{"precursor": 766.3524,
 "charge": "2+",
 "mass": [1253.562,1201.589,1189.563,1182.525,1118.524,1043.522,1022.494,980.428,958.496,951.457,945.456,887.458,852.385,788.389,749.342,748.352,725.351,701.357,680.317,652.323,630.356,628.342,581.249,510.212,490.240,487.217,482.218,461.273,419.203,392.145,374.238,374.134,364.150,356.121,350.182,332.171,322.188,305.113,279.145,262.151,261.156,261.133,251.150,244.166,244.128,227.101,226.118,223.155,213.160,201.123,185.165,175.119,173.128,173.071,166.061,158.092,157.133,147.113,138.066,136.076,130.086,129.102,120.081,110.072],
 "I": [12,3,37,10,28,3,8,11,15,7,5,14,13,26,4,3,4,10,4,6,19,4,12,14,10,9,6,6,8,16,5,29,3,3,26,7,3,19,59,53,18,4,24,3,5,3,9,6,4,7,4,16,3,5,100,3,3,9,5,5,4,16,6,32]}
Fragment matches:
m/z 175.119: y1
m/z 262.151: y2
m/z 852.385: y8
m/z 951.457: y9
m/z 1022.494: y10
m/z 1182.525: y11
m/z 1253.562: y12
m/z 166.061: b1
m/z 279.145: b2
m/z 350.182: b3
m/z 510.212: b4
m/z 581.249: b5
m/z 680.317: b6
m/z 158.092: y1-NH3
m/z 701.357: y7-CH4SO
m/z 788.389: y8-CH4SO
m/z 887.458: y9-CH4SO
m/z 958.496: y10-CH4SO
m/z 1118.524: y11-CH4SO
m/z 1189.563: y12-CH4SO
m/z 261.133: b2-H2O
m/z 332.171: b3-H2O
m/z 749.342: b7-H2O
m/z 138.066: a1
m/z 251.150: a2
m/z 322.188: a3
m/z 482.218: a4
m/z 652.323: a6
m/z 226.118: int. VSG-H2O
m/z 244.128: int. VSG
m/z 110.072: H immonium
Interpretation: (fo)-HIAC(cam)AVSGLM(ox)ADSR, 0.85
Modifications: formylation on the N-terminus, carbamidomethylation on C4 and oxidation on M10
Precursor error: -1.1 ppm
Intensity explained: 69%
Bond coverage: 8 of 13
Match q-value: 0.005

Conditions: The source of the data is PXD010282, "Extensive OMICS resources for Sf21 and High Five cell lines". The study's record names Spodoptera frugiperda and Trichoplusia ni. The protease used was trypsin. Peaks come from MaxQuant's processed lists, in which most multiply charged fragments are given as 1+.